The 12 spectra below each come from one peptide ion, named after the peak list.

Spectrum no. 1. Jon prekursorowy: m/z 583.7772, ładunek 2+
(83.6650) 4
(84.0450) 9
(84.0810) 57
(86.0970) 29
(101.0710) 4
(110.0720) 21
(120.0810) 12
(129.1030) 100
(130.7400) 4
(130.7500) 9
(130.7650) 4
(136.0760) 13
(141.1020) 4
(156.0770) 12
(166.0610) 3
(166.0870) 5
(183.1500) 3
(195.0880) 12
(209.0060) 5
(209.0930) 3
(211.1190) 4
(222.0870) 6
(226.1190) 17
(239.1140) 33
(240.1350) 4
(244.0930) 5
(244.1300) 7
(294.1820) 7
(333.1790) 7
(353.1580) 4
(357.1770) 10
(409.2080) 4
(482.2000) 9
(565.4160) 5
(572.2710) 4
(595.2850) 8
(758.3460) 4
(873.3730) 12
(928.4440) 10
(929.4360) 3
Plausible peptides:
1. THNEIYDKF | 99%
Mass error: -0.5 ppm | Source protein: Transforming growth factor beta-1 proprotein (TGFB1, P01137)
Peak annotations:
immonium E-H2O 84.0450
immonium K-NH3 84.0810
immonium L/I 86.0970
immonium H 110.0720
immonium F 120.0810
immonium Y 136.0760
y1 166.0870
a2 211.1190
b2 239.1140
y2 294.1820
b3 353.1580
int NEI 357.1770
y3 409.2080
b4 482.2000
y4 572.2710
b5 595.2850
b6 758.3460
b7 873.3730
y7 928.4440

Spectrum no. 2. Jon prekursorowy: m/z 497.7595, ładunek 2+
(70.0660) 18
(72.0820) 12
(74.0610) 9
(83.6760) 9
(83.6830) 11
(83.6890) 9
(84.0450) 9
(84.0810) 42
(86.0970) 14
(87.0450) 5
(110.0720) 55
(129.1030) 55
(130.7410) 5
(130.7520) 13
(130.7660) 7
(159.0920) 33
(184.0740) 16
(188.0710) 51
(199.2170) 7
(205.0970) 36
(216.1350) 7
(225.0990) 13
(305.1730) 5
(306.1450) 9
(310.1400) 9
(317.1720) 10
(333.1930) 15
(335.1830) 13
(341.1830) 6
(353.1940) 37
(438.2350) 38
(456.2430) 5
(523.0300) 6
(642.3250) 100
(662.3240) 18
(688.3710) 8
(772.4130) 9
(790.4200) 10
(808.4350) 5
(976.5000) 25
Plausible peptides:
1. KSHPPDKW | 99%
Mass error: +1.2 ppm | Source protein: E3 SUMO-protein ligase CBX4 (CBX4, O00257)
Peak annotations:
immonium P 70.0660
immonium K-NH3 84.0810
immonium H 110.0720
immonium W 159.0920
y1 205.0970
b2 216.1350
int SH 225.0990
int PPD 310.1400
y2 333.1930
b3-H2O 335.1830
int PDK 341.1830
b3 353.1940
int PPDK 438.2350
y5 642.3250
b6 662.3240
b7-H2O 772.4130
b7 790.4200

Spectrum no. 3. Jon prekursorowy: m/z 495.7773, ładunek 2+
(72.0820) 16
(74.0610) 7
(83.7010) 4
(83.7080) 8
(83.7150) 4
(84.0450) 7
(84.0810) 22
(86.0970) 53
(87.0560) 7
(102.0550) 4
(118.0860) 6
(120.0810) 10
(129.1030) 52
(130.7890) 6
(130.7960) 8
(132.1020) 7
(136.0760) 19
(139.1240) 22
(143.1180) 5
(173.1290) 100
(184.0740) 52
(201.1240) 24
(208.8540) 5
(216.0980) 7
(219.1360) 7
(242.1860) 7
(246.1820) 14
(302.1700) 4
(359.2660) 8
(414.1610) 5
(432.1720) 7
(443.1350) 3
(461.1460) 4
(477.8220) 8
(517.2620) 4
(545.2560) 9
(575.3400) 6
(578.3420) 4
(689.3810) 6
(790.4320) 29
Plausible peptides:
1. SLTNTDLKV | 99%
Mass error: +0.7 ppm | Source protein: Mediator of RNA polymerase II transcription subunit 16 (MED16, Q9Y2X0)
Peak annotations:
immonium V 72.0820
immonium T 74.0610
immonium K-NH3 84.0810
immonium L/I 86.0970
immonium N 87.0560
y1 118.0860
a2 173.1290
b2 201.1240
int TN 216.0980
int LK 242.1860
y2 246.1820
b3 302.1700
y3 359.2660
int TNTD 432.1720
b5 517.2620
y5 575.3400
y6 689.3810
y7 790.4320

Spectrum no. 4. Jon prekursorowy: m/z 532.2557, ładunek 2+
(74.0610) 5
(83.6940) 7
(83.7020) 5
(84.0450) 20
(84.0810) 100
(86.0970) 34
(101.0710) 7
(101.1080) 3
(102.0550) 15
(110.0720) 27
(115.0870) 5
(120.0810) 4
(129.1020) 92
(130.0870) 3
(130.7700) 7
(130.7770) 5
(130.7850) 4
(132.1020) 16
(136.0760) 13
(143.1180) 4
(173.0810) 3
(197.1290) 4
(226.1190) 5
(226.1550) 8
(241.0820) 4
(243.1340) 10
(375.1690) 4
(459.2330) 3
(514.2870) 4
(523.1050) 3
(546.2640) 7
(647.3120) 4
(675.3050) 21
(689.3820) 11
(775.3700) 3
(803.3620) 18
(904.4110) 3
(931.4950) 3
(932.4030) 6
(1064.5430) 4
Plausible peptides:
1. TRNSSEQEL | 99%
Mass error: +2.5 ppm | Source protein: Endophilin-B1 (SH3GLB1, Q9Y371)
Peak annotations:
a1 74.0610
immonium E-H2O 84.0450
immonium L/I 86.0970
immonium Q 101.0710
immonium E 102.0550
y1 132.1020
y2-H2O 243.1340
b4 459.2330
b5 546.2640
a6 647.3120
b6 675.3050
a7 775.3700
b7 803.3620
a8 904.4110
b8 932.4030

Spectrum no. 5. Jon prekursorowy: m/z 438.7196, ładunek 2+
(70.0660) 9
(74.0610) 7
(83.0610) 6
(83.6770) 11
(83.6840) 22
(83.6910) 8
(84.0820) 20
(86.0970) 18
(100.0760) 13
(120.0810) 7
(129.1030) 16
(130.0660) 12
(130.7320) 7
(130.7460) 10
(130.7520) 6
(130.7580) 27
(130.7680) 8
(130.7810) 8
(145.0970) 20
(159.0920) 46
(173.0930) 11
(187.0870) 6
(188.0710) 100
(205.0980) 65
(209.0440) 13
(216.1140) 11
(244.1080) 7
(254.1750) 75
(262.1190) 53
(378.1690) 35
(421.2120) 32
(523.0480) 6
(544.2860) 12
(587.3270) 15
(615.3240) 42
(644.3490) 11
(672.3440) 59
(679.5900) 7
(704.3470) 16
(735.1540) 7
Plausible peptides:
1. ATSRGAAGW | 99%
Mass error: -0.4 ppm | Source protein: Peroxynitrite isomerase THAP4 (THAP4, Q8WY91)
Peak annotations:
immonium T 74.0610
a2 145.0970
immonium W 159.0920
b2 173.0930
y1-H2O 187.0870
y1 205.0980
y2-H2O 244.1080
y2 262.1190
b6 544.2860
a7 587.3270
b7 615.3240
a8 644.3490
b8 672.3440
y7 704.3470

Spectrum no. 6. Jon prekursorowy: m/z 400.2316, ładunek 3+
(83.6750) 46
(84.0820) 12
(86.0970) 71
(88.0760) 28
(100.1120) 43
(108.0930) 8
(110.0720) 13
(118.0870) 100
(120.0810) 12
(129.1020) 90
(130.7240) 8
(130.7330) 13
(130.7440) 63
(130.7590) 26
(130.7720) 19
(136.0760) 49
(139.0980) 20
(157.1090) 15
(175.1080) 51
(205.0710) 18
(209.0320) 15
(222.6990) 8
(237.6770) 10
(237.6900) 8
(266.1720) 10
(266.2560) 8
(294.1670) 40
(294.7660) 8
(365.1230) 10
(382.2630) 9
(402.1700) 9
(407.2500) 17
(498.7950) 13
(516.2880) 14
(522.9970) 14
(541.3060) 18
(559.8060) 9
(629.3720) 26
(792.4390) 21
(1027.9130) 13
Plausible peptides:
1. RHLYLRGGAGV | 99%
Mass error: -0.1 ppm | Source protein: Small ribosomal subunit protein eS19 (RPS19, P39019)
Peak annotations:
immonium L/I 86.0970
immonium H 110.0720
y1 118.0870
immonium Y 136.0760
y2 175.1080
a2 266.1720
b2 294.1670
b3 407.2500
y6 516.2880
b10^2+ 541.3060
y7 629.3720
y8 792.4390

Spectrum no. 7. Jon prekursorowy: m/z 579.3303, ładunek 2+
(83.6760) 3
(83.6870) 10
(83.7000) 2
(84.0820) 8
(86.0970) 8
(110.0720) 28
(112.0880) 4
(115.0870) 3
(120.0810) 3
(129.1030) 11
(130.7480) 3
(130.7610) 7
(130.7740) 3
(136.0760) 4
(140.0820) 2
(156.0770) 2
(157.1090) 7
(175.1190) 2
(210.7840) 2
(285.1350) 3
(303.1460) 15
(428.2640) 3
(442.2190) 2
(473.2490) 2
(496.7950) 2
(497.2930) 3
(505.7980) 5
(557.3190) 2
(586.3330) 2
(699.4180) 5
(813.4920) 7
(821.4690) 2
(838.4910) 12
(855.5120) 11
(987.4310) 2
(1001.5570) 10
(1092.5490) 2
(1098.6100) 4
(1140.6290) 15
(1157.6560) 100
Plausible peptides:
1. RTTNLIRHF | 99%
Mass error: -0.4 ppm | Source protein: Zinc finger protein 460 (ZNF460, Q14592)
Peak annotations:
immonium L/I 86.0970
immonium H 110.0720
immonium R-NH3 112.0880
immonium F 120.0810
y2-H2O 285.1350
y2 303.1460
b7^2+ 428.2640
y3-NH3 442.2190
b4 473.2490
b8^2+ 496.7950
b5 586.3330
b6 699.4180
b7-NH3 838.4910
b7 855.5120
y8 1001.5570
parent 1157.6560

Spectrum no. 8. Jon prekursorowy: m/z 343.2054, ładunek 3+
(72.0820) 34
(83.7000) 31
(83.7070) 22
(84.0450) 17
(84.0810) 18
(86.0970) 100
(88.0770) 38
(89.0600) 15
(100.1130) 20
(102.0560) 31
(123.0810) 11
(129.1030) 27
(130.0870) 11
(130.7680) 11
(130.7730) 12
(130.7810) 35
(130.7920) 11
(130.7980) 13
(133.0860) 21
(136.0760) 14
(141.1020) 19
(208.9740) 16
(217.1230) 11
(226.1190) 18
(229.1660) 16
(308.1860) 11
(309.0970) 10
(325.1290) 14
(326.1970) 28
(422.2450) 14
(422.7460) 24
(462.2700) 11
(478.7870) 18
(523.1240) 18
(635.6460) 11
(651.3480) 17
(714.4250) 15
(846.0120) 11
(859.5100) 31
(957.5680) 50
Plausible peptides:
1. APQIRSRSL | 90%
Mass error: +0.9 ppm | Source protein: Origin recognition complex subunit 1 (ORC1, Q13415)
Peak annotations:
immonium Q-NH3 84.0450
immonium L/I 86.0970
a2 141.1020
y4 462.2700
y8^2+ 478.7870
y6-NH3 714.4250
y7 859.5100

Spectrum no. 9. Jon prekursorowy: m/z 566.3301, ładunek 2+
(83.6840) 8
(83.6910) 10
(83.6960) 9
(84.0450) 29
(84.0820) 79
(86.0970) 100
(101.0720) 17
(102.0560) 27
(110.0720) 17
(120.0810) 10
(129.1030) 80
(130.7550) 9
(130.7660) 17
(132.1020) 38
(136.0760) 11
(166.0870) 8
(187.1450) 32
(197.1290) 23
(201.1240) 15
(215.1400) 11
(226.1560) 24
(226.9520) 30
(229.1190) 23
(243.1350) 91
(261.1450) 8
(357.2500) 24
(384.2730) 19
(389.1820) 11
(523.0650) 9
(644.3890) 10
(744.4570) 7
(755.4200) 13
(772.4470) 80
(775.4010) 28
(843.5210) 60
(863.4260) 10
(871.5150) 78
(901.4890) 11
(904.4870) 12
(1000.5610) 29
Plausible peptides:
1. KVRPYQVEL | 99%
Mass error: +0.8 ppm | Source protein: Elongator complex protein 3 (ELP3, Q9H9T3)
Peak annotations:
immonium E-H2O 84.0450
immonium K-NH3 84.0820
immonium L/I 86.0970
immonium Q 101.0720
immonium E 102.0560
y1 132.1020
immonium Y 136.0760
int VE-CO 201.1240
int VE 229.1190
y2-H2O 243.1350
y2 261.1450
b3 384.2730
int PYQ 389.1820
b5 644.3890
a6 744.4570
b6-NH3 755.4200
b6 772.4470
a7 843.5210
b7 871.5150
y7 904.4870
b8 1000.5610

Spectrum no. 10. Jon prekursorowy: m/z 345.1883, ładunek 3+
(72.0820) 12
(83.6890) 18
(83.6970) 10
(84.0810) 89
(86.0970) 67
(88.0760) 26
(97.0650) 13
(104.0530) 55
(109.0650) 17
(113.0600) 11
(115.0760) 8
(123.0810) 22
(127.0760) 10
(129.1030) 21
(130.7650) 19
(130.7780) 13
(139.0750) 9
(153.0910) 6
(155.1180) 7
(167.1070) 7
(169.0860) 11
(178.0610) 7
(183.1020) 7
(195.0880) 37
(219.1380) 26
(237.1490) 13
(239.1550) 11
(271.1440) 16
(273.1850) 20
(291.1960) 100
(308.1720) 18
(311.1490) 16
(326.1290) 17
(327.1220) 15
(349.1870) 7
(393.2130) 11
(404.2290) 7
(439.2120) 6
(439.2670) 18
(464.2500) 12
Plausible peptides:
1. KTYAMGHLI | 90%
Mass error: +0.4 ppm | Source protein: Tumor necrosis factor ligand superfamily member 13B (TNFSF13B, Q9Y275)
Peak annotations:
immonium K-NH3 84.0810
immonium L/I 86.0970
immonium M 104.0530
b3 393.2130
y4 439.2670
b4 464.2500

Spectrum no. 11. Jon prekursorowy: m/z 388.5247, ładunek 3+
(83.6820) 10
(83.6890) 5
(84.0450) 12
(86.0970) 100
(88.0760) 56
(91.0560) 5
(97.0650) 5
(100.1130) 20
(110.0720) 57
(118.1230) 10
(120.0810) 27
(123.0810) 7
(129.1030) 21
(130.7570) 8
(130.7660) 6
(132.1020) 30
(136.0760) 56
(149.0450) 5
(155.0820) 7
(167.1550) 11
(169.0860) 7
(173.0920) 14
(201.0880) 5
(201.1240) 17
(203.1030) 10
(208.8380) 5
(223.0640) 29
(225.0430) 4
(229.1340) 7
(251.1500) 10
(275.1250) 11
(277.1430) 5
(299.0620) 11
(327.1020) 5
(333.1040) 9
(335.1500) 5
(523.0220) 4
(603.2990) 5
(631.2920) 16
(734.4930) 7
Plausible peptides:
1. HHDQLHTYL | 90%
Mass error: +0.3 ppm | Source protein: Ribosomal protein S6 kinase alpha-4 (RPS6KA4, O75676)
Peak annotations:
immonium Q-NH3 84.0450
immonium L/I 86.0970
immonium H 110.0720
y1 132.1020
immonium Y 136.0760
int LH 251.1500
b2 275.1250
a5 603.2990
b5 631.2920

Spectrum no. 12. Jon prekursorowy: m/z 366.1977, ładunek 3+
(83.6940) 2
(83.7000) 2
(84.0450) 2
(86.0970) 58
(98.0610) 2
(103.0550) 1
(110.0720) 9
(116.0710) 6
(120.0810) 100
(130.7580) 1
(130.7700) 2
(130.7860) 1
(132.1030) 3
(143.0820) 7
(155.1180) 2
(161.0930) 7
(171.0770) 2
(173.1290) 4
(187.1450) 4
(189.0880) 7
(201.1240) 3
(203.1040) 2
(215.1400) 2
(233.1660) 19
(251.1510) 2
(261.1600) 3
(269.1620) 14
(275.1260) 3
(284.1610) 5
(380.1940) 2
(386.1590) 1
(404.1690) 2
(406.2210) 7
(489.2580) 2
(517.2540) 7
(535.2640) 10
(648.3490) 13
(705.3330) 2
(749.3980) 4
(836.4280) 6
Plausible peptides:
1. FLSTLEHHL | 99%
Mass error: -0.0 ppm | Source protein: BOS complex subunit NCLN (NCLN, Q969V3)
Peak annotations:
immonium E-H2O 84.0450
immonium L/I 86.0970
immonium H 110.0720
immonium F 120.0810
y1 132.1030
int ST-CO 161.0930
int ST-H2O 171.0770
int LS-CO 173.1290
int TL-CO 187.1450
int ST 189.0880
int LS 201.1240
int TL 215.1400
a2 233.1660
y2-H2O 251.1510
b2 261.1600
y2 269.1620
int HH 275.1260
int LEH 380.1940
int EHH-H2O 386.1590
int EHH 404.1690
y3 406.2210
y4-H2O 517.2540
y4 535.2640
y5 648.3490
y6 749.3980
y7 836.4280

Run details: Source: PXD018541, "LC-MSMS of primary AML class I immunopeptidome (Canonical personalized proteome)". This sample is of Homo sapiens origin. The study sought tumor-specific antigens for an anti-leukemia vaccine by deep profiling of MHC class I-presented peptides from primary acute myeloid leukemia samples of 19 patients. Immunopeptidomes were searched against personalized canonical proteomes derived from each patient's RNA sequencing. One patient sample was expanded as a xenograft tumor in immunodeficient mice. The peptides were not produced by a protease digestion step. Mass spectrometer used: Q Exactive HF.